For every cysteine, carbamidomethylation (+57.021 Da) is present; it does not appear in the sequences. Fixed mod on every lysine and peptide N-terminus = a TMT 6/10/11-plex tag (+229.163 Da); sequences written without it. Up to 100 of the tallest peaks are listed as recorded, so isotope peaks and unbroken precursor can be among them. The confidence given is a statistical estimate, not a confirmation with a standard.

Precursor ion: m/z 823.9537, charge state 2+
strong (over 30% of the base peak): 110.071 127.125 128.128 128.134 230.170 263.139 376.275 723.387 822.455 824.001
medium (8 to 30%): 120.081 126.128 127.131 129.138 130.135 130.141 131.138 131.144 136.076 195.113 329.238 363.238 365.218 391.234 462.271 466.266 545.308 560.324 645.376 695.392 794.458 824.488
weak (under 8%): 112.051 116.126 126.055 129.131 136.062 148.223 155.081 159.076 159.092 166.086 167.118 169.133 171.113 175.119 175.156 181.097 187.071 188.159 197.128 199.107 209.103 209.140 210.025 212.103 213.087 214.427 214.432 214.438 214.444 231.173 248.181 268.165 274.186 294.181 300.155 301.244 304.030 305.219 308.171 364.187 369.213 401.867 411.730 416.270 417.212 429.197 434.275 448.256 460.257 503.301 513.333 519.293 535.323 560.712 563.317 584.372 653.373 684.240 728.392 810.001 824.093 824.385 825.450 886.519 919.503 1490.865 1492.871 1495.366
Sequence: VSSGYVPPPVATPF
Assignment confidence: firm
Could also be: none in contention
Matched intensity: 63%; Bonds covered: 9 of 13; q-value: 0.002; Protein match: Zyxin (ZYX, Q15942); Order taken from the database: V6-P7, P8-A11
Labelled peaks: 263.139 [y2] | 723.387 [b5] | 128.134 [reporter] | 230.170 [whole tag] | 128.128 [reporter] | 127.125 [reporter] | 129.138 [reporter] | 130.141 [reporter] | 127.131 [reporter] | 126.128 [reporter] | 131.138 [reporter] | 695.392 [a5] | 131.144 [reporter] | 130.135 [reporter] | 560.324 [b4] | 462.271 [internal PPPVA] | 391.234 [internal VPPP] | 120.081 [immonium F] | 365.218 [internal PPVA] | 329.238 [b1] | 466.266 [internal PPVAT] | 136.076 [immonium Y] | 294.181 [internal VPP] | 268.165 [internal PVA] | 563.317 [internal PPPVAT] | 129.131 [reporter] | 417.212 [y4-H2O] | 364.187 [y3] | 301.244 [a1] | 503.301 [b3] | 231.173 [whole tag isotope] | 919.503 [b7] | 166.086 [y1] | 416.270 [b2] | 728.392 [y7] | 369.213 [internal PVAT]

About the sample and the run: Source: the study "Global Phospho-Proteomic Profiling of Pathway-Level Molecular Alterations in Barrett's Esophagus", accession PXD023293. Sample origin: Homo sapiens. Experimental condition: material: esophageal biopsy; multiplexed: Barrett's esophagus, paired adjacent normal and non-Barrett's control biopsies. Cleaved with trypsin. Spectra were acquired on Q Exactive HF-X. Fragments with a clear isotope pattern were recalculated as singly charged ions.